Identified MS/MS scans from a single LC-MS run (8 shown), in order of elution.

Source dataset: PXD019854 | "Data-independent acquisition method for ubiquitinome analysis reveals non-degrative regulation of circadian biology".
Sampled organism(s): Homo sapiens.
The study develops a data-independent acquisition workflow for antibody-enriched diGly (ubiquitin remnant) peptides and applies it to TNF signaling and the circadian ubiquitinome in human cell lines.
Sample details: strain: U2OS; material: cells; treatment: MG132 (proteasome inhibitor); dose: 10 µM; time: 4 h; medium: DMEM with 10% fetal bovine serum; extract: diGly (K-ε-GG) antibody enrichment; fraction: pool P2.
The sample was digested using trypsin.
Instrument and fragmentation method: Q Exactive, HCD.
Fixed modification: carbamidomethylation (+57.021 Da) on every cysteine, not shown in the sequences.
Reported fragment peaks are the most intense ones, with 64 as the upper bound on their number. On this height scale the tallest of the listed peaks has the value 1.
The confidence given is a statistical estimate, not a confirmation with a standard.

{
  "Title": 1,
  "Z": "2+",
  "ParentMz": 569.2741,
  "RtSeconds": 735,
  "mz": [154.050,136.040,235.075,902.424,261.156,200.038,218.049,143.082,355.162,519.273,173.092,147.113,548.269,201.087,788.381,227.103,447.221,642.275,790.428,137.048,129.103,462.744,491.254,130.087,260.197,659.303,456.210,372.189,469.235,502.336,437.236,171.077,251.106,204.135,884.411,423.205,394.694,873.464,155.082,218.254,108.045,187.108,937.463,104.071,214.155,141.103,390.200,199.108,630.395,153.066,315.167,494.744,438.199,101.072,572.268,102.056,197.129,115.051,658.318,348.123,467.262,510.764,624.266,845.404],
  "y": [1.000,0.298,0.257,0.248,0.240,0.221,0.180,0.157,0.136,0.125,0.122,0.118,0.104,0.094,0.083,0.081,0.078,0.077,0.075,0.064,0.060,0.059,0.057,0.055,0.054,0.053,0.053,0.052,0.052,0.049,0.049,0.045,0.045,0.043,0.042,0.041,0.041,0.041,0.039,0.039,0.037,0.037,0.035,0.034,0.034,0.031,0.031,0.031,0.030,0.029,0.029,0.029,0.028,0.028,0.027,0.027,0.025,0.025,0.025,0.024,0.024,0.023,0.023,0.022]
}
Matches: {"AEM(ox)CQK(gg)LK": "90%"}
Fragment assignments: y_1 (147.113), y_2 (260.197), y_3 (502.336), y_4 (630.395), y_5 (790.428), y_6 (937.463), y_6^2 (469.235), b_2 (201.087), b_3 (348.123), y_1-H2O (129.103), y_1-NH3 (130.087), y_6-CH4SO (873.464), y_6-CH4SO^2 (437.236), a_2 (173.092), imm Q (101.072), imm E (102.056)

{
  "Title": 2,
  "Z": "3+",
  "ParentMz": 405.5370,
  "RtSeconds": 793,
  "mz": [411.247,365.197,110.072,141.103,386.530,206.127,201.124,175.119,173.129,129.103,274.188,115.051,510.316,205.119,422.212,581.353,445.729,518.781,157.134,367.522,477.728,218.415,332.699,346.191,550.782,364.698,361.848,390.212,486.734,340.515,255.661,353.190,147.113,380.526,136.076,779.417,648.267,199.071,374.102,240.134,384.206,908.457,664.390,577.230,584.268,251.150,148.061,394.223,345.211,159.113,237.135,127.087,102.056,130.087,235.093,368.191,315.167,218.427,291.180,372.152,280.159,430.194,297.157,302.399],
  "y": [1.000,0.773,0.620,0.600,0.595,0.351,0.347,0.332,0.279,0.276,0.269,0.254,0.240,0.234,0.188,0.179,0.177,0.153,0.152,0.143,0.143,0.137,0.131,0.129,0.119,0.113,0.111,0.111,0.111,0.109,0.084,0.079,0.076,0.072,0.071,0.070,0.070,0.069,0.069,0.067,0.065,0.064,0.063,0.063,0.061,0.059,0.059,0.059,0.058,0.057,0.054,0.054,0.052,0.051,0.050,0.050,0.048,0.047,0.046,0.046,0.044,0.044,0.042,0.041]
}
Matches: {"K(gg)EDM(ox)AVHVR": "99%"}
Fragment assignments: y_1 (175.119), y_2 (274.188), y_3 (411.247), y_3^2 (206.127), y_4 (510.316), y_4^2 (255.661), y_5 (581.353), y_5^2 (291.180), y_6^2 (364.698), y_7^2 (422.212), y_8^2 (486.734), y_3-NH3 (394.223), y_6-CH4SO (664.390), y_6-CH4SO^2 (332.699), y_7-CH4SO (779.417), y_7-CH4SO^2 (390.212), y_8-CH4SO (908.457), y_8-H2O^2 (477.728), precursor-CH4SO^3 (384.206), imm E (102.056), imm H (110.072)

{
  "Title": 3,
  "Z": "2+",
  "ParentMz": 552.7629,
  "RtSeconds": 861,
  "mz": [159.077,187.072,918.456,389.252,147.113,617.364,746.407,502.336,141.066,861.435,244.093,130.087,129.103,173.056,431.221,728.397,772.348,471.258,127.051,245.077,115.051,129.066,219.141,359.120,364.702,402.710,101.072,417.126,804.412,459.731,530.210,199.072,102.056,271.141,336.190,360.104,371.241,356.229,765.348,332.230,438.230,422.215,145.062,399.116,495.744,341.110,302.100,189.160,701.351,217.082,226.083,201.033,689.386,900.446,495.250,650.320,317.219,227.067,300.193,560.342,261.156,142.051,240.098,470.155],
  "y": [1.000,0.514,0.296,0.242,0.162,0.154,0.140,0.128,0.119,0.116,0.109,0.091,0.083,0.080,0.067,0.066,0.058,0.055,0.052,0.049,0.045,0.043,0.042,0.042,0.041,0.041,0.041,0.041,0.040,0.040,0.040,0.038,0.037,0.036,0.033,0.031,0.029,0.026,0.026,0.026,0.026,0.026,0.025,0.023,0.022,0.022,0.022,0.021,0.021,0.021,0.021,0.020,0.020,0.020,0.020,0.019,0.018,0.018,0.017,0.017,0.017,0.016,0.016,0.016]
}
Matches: {"DAGDEDLK(gg)K": "99%"}
Fragment assignments: y_1 (147.113), y_2 (389.252), y_3 (502.336), y_4 (617.364), y_5 (746.407), y_6 (861.435), y_6^2 (431.221), y_7 (918.456), y_7^2 (459.731), y_8^2 (495.250), b_2 (187.072), b_3 (244.093), b_4 (359.120), y_1-H2O (129.103), y_1-NH3 (130.087), y_2-H2O (371.241), y_5-H2O (728.397), y_5-H2O^2 (364.702), y_6-H2O^2 (422.215), y_7-H2O (900.446), b_3-H2O (226.083), b_4-H2O (341.110), b_5-H2O (470.155), a_2 (159.077), internal-AG-CO (101.072), internal-AG (129.066), internal-GD-CO (145.062), internal-GD (173.056), internal-DE-CO (217.082), internal-DE-H2O (227.067), internal-DE (245.077), internal-GDE (302.100), internal-LK(gg) (356.229), internal-DED (360.104), internal-GDED (417.126), internal-DLK(gg) (471.258), imm E (102.056)

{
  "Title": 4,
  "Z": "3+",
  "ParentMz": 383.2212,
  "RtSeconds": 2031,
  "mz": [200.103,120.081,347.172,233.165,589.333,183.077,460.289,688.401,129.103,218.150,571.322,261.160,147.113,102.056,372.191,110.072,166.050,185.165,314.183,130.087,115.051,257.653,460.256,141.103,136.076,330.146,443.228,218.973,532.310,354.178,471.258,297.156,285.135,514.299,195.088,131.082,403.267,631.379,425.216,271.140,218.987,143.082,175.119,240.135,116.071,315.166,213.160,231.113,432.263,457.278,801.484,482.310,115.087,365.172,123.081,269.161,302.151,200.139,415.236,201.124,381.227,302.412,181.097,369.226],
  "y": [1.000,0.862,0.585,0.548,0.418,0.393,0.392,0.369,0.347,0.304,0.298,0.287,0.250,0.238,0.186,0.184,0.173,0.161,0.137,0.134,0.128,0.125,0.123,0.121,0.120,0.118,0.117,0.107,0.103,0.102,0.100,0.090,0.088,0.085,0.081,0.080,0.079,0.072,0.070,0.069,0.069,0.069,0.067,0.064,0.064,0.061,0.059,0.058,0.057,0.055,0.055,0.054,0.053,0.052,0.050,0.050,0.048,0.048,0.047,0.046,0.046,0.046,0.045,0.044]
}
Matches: {"AQFLVEK(gg)AK": "99%"}
Fragment assignments: y_1 (147.113), y_2 (218.150), y_3 (460.289), y_4 (589.333), y_5 (688.401), y_6 (801.484), b_2 (200.103), b_3 (347.172), b_4 (460.256), y_1-H2O (129.103), y_1-NH3 (130.087), y_2-H2O (200.139), y_2-NH3 (201.124), y_4-H2O (571.322), b_2-NH3 (183.077), b_3-NH3 (330.146), b_4-NH3 (443.228), a_4 (432.263), internal-LV-CO (185.165), internal-LV (213.160), internal-FL-CO (233.165), internal-FL (261.160), internal-K(gg)A (314.183), internal-EK(gg)-H2O (354.178), internal-EK(gg) (372.191), internal-VEK(gg) (471.258), imm E (102.056), imm F (120.081)

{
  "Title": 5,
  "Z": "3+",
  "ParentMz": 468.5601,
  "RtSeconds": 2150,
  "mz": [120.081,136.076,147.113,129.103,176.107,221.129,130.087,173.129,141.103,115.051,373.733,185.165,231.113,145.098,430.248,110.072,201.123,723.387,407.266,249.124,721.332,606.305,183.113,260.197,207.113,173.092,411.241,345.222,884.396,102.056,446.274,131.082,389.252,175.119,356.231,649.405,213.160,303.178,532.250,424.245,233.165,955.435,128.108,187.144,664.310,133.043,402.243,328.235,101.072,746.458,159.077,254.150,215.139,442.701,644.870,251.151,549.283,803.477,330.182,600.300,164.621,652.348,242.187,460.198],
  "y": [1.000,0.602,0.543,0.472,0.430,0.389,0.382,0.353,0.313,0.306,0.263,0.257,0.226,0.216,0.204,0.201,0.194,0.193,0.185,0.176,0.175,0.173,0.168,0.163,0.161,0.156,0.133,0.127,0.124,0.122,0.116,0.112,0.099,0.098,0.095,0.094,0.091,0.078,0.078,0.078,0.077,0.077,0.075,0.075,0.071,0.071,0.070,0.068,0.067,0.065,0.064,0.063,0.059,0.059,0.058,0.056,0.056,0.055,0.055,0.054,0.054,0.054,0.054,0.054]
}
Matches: {"FTVTAYDCGK(gg)K": "99%"}
Fragment assignments: y_1 (147.113), y_2 (389.252), y_3 (446.274), y_4 (606.305), y_5 (721.332), y_6 (884.396), y_6^2 (442.701), y_7 (955.435), b_2 (249.124), y_1-H2O (129.103), y_1-NH3 (130.087), b_2-H2O (231.113), b_3-H2O (330.182), a_2 (221.129), internal-CGK(gg) (460.198), imm F (120.081), imm C(cam) (133.043), imm Y (136.076)

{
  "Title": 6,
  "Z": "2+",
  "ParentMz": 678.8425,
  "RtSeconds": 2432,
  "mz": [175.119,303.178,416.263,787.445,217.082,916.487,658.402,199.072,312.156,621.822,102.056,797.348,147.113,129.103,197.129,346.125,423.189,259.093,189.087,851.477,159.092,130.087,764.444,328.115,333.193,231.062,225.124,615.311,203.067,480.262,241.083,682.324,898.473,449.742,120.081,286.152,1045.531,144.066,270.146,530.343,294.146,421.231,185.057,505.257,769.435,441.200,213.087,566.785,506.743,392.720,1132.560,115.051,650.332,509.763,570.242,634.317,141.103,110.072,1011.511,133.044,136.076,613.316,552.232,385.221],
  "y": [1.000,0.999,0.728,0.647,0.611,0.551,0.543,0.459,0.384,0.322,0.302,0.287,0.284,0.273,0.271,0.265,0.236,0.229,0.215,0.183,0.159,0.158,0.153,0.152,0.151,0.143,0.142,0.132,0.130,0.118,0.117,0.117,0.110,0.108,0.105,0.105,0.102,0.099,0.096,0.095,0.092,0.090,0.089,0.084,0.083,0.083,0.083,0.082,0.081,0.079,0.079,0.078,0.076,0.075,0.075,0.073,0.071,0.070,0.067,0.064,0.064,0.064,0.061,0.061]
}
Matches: {"(pyro)-QLSEEEK(gg)IQR": "99%"}
Fragment assignments: y_1 (175.119), y_2 (303.178), y_3 (416.263), y_4 (658.402), y_5 (787.445), y_6 (916.487), y_7 (1045.531), y_8 (1132.560), y_8^2 (566.785), b_2 (225.124), b_3 (312.156), b_4 (441.200), b_5 (570.242), y_2-NH3 (286.152), y_5-H2O (769.435), y_5-H2O^2 (385.221), y_6-H2O (898.473), y_6-H2O^2 (449.742), b_3-H2O (294.146), b_4-H2O (423.189), b_5-H2O (552.232), a_2 (197.129), internal-SE-CO (189.087), internal-SE-H2O (199.072), internal-SE (217.082), internal-EE-H2O (241.083), internal-EE (259.093), internal-SEE-H2O (328.115), internal-SEE (346.125), imm E (102.056)

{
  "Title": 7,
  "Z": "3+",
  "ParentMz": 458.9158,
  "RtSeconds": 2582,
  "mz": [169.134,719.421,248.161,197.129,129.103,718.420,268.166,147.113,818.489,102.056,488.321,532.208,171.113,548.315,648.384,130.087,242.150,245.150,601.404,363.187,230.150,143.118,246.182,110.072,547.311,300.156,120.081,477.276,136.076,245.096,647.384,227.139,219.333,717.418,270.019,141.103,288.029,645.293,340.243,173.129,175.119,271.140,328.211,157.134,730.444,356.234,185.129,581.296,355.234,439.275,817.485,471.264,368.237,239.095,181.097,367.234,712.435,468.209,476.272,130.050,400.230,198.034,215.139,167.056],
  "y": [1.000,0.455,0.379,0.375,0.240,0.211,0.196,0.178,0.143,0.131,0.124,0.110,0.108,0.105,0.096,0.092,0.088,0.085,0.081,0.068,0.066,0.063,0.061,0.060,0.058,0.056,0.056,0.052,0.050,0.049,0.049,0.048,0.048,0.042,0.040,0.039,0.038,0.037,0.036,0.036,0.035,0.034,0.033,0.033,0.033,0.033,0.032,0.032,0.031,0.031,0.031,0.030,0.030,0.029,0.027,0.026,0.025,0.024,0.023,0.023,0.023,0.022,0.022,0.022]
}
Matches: {"M(ox)PTGEIEIK(gg)VK": "90%"}
Fragment assignments: y_1 (147.113), y_2 (246.182), y_3 (488.321), y_4 (601.404), y_5 (730.444), b_2 (245.096), b_5 (532.208), b_6 (645.293), y_1-H2O (129.103), y_1-NH3 (130.087), y_5-H2O (712.435), b_2-CH4SO (181.097), b_5-CH4SO (468.209), b_6-CH4SO (581.296), imm E (102.056)

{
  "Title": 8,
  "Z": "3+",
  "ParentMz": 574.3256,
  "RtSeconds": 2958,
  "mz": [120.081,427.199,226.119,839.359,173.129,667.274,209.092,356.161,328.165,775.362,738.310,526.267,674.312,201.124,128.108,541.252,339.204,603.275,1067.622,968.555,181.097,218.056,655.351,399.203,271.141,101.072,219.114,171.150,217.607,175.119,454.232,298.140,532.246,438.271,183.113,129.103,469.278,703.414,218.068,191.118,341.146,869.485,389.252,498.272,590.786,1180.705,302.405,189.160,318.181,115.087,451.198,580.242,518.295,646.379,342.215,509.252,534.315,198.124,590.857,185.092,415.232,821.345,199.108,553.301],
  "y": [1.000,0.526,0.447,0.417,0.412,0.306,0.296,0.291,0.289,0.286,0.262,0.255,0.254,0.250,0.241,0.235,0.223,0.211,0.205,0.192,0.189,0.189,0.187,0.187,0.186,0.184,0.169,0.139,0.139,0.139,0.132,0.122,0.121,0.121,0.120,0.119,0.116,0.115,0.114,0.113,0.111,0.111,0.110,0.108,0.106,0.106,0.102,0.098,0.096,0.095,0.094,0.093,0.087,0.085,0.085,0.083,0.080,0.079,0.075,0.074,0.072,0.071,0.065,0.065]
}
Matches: {"VTDPQLVVTLHEK(gg)K": "98%"}
Fragment assignments: y_2 (389.252), y_3 (518.295), y_4 (655.351), y_6 (869.485), y_7 (968.555), y_8 (1067.622), y_8^2 (534.315), y_9 (1180.705), y_9^2 (590.857), y_11^2 (703.414), y_11^3 (469.278), b_2 (201.124), y_1-H2O (129.103), y_10-NH3^2 (646.379), b_2-H2O (183.113), b_3-H2O (298.140), a_2 (173.129), internal-PQL (339.204), internal-DPQ (341.146), internal-PQLV (438.271), internal-DPQL (454.232), imm Q (101.072)